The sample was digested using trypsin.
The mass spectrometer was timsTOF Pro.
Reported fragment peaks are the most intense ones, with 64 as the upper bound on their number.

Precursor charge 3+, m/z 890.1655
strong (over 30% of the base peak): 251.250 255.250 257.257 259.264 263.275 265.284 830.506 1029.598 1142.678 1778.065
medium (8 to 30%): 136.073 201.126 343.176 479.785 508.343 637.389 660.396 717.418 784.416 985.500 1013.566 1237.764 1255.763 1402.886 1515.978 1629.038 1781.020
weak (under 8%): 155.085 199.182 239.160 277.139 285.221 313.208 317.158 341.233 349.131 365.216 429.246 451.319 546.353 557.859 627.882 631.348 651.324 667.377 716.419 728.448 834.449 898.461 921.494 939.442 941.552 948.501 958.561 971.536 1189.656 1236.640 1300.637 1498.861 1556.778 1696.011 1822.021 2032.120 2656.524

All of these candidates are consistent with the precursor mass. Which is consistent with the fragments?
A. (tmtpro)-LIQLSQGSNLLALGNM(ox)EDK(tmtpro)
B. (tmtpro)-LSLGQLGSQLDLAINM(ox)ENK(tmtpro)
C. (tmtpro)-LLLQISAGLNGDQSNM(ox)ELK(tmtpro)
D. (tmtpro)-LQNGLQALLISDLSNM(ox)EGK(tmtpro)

D

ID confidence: 0.99
Explained peaks: 451.319 [y1] | 508.343 [y2] | 546.353 [b2] | 637.389 [y3] | 660.396 [b3] | 717.418 [b4] | 784.416 [y4] | 830.506 [b5] | 898.461 [y5] | 921.494 [y6-CH4SO] | 941.552 [b6-NH3] | 958.561 [b6] | 985.500 [y6] | 1029.598 [b7] | 1142.678 [b8] | 1236.640 [y9-CH4SO] | 1237.764 [b9-H2O] | 1255.763 [b9] | 1300.637 [y9] | 2032.120 [b16]